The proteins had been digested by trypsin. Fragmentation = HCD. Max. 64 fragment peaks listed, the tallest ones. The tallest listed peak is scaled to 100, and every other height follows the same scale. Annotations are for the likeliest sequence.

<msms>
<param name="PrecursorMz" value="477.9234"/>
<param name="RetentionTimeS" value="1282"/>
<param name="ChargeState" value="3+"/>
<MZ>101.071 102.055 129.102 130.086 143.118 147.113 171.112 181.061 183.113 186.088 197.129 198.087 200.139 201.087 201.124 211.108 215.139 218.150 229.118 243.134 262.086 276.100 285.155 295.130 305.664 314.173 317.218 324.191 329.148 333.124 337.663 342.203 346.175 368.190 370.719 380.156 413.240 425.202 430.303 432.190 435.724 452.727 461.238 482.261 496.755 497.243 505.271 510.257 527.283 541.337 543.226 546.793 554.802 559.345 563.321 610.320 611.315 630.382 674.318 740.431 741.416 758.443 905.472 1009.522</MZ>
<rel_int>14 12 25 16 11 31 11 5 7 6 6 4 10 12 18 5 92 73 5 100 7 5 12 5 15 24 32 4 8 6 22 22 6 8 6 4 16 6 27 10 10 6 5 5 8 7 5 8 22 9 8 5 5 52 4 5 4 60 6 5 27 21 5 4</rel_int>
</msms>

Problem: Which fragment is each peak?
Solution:
147.113	y1 +K
218.150	y2 +A
317.218	y3 +V
430.303	y4 +L
559.345	y5 +E
630.382	y6 +A
758.443	y7 +Q
905.472	y8 +M(ox)
243.134	b2 +LE
342.203	b3 +V
413.240	b4 +A
527.283	b5 +N
674.318	b6 +M(ox)
129.102	y1-H2O
130.086	y1-NH3
200.139	y2-H2O
201.124	y2-NH3
541.337	y5-H2O
740.431	y7-H2O
741.416	y7-NH3
370.719	y7-H2O 2+
324.191	b3-H2O
610.320	b6-CH4SO
215.139	a2
143.118	int(VA-CO)
171.112	int(VA)
186.088	int(AN)
201.087	int(AE)
211.108	int(EV-H2O)
229.118	int(EV)
262.086	int(NM(ox))
276.100	int(M(ox)Q)
285.155	int(VAN)
314.173	int(AEL)
329.148	int(QAE)
333.124	int(ANM(ox))
432.190	int(VANM(ox))
101.071	immonium Q
102.055	immonium E

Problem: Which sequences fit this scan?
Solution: LEVANM(ox)QAELVAK
Conf.: high, 99%
Could also be: -